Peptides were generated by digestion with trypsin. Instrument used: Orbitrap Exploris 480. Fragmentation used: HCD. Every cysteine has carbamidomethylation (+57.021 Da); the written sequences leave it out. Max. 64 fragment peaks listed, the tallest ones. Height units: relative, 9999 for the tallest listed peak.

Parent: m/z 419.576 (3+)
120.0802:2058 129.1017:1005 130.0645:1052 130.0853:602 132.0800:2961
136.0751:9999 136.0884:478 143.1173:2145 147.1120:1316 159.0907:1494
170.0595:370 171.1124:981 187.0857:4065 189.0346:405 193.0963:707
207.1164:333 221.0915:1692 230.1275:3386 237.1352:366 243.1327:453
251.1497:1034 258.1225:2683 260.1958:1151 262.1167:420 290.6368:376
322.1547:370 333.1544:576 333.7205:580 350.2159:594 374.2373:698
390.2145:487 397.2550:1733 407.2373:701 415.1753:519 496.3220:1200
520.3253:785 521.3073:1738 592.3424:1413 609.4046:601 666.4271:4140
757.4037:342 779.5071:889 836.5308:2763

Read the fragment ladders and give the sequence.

From precursor m/z 419.576 and charge 3+, the neutral mass comes to 1255.706 Da.

In the y series, reading runs from the C-terminus and begins at water plus a proton (19.018):
y1 147.1120: +128.0942 = K
y2 260.1958: +113.0838 = L/I
y3 397.2550: +137.0592 = H
y4 496.3220: +99.0670 = V
y5 609.4046: +113.0826 = L/I
y6 666.4271: +57.0225 = G
y7 779.5071: +113.0800 = L/I
y8 836.5308: +57.0237 = G
Gap from the last y ion to MH+: 420.18 = unidentified residues

Putting the steps together: <420.18>GLGLVHLK. This is not a full sequence. L = Leu or Ile.

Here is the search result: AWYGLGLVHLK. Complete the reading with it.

AWY weighs 420.180, for the gap of 420.18.
Whole peptide: calculated 1255.708 Da, measured 1255.706.

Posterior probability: 99%
Labelled peaks: y(1)-H2O = 129.1017, y(1)-NH3 = 130.0853, Y immonium = 136.0751, int GL-CO = 143.1173, y(1) = 147.1120, W immonium = 159.0907, int GL = 171.1124, int YG-CO = 193.0963, int YG = 221.0915, a(2) = 230.1275, int VH = 237.1352, int HL = 251.1497, b(2) = 258.1225, y(2) = 260.1958, y(6)²⁺ = 333.7205, int LVH = 350.2159, y(3) = 397.2550, int GLVH = 407.2373, y(4) = 496.3220, y(5) = 609.4046, y(6) = 666.4271, y(7) = 779.5071, y(8) = 836.5308